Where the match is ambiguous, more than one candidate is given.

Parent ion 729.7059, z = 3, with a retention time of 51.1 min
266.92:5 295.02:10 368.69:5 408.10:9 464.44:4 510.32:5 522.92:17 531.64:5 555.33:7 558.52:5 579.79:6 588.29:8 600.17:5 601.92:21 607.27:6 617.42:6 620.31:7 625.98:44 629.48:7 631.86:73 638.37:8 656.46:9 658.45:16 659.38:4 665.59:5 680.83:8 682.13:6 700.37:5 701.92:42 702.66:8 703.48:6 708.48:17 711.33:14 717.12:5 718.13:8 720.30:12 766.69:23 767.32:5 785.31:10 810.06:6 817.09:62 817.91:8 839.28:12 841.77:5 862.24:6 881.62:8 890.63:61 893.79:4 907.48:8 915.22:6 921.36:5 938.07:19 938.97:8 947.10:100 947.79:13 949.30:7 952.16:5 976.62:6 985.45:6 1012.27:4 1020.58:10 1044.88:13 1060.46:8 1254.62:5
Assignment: FFLM(ox)TESISAPTTEAEKLR
Assignment confidence: 99%
PTMs: oxidation on M4
Molecular formula: C97H155N23O32S
Calculated mass: 2186.0929 Da
Backbone bonds with an ion: 10 of 18
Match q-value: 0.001
Neutral mass: 2186.096 Da
Stretches of unproven order: P11-R19
Assignments:
266.92 5 n/a
295.02 10 b2
368.69 5 n/a
408.10 9 b3
464.44 4 n/a
510.32 5 n/a
522.92 17 y9^2
531.64 5 n/a
555.33 7 b4
558.52 5 y10^2
579.79 6 n/a
588.29 8 n/a
600.17 5 n/a
601.92 21 y11^2
607.27 6 n/a
617.42 6 n/a
620.31 7 n/a
625.98 44 n/a
629.48 7 n/a
631.86 73 y17^3
638.37 8 b5-H2O
656.46 9 b5
658.45 16 y12^2
659.38 4 n/a
665.59 5 n/a
680.83 8 n/a
682.13 6 n/a
700.37 5 n/a
701.92 42 y13^2
702.66 8 n/a
703.48 6 n/a
708.48 17 n/a
711.33 14 n/a
717.12 5 n/a
718.13 8 n/a
720.30 12 n/a
766.69 23 y14^2
767.32 5 b6-H2O
785.31 10 b6
810.06 6 n/a
817.09 62 y15^2
817.91 8 n/a
839.28 12 n/a
841.77 5 n/a
862.24 6 n/a
881.62 8 n/a
890.63 61 y16^2
893.79 4 n/a
907.48 8 n/a
915.22 6 n/a
921.36 5 n/a
938.07 19 y17-H2O^2
938.97 8 n/a
947.10 100 y17^2
947.79 13 n/a
949.30 7 n/a
952.16 5 n/a
976.62 6 n/a
985.45 6 b8
1012.27 4 n/a
1020.58 10 y18^2
1044.88 13 n/a
1060.46 8 n/a
1254.62 5 n/a

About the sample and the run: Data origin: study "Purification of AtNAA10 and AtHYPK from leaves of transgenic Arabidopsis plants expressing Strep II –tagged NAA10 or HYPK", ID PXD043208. The sample was sourced from Arabidopsis thaliana. Conditions of this sample: material: leaf; time: 6 weeks after germination; medium: soil, short-day; extract: Strep-Tactin XT affinity pull-down eluate. The proteins had been digested by trypsin. Fragmentation by CID; spectra measured on Q Exactive HF. Expect fragment mass errors of up to 0.5 m/z.